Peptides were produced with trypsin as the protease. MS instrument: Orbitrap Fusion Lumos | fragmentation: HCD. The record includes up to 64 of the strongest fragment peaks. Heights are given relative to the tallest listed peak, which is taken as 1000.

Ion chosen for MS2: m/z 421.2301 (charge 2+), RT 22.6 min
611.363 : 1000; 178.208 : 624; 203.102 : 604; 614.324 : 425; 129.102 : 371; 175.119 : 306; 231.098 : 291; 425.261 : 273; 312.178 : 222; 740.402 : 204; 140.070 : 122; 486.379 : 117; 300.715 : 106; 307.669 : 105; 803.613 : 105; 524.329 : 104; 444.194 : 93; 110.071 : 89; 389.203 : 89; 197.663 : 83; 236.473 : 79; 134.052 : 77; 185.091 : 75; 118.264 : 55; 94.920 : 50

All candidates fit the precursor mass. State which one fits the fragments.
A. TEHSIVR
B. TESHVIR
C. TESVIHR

Choice C, TESVIHR.

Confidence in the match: secure
Explained peaks:
| m/z | ion |
|---|---|
| 110.071 | H immonium |
| 175.119 | y1 |
| 203.102 | a2 |
| 231.098 | b2 |
| 312.178 | y2 |
| 425.261 | y3 |
| 524.329 | y4 |
| 611.363 | y5 |
| 740.402 | y6 |